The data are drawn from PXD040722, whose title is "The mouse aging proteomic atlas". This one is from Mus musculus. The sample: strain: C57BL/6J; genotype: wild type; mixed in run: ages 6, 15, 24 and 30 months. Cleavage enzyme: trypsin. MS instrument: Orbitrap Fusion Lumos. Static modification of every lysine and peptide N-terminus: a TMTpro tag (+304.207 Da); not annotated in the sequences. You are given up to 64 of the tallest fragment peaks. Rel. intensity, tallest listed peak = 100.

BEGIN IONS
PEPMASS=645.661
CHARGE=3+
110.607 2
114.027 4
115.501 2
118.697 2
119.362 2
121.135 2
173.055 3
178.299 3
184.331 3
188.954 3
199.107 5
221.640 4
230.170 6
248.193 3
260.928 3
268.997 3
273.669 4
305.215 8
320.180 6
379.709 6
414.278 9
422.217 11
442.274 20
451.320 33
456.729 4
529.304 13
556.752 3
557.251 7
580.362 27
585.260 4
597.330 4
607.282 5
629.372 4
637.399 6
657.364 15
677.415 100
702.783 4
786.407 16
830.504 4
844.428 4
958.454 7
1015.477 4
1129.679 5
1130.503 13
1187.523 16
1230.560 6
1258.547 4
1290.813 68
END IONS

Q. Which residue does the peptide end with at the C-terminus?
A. Lysine [K].

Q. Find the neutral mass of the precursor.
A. 1933.961 Da, found by subtracting 1.00728 from the m/z and multiplying the difference by 3.

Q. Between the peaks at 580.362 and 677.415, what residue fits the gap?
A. The distance between the peaks is 97.053, which fits the residue mass of proline (P), 97.053.

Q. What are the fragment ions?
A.
ion	m/z
y1	451.320
y2	580.362
y3	677.415
b1	442.274
b1 2+	221.640
b2	529.304
b3	657.364
b4	786.407
b5 2+	422.217
b6	958.454
b7	1015.477
b8	1130.503
b9	1187.523
b3-H2O 2+	320.180
b8-H2O 2+	556.752
b9-H2O 2+	585.260
a1	414.278
a3	629.372
int. GN(+0.98)	173.055
intact tag	305.215

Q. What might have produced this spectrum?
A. HSQEGN(+0.98)GDGAPEK, high, 99%

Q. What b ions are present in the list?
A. b1, b2, b3, b4, b5, b6, b7, b8 and b9.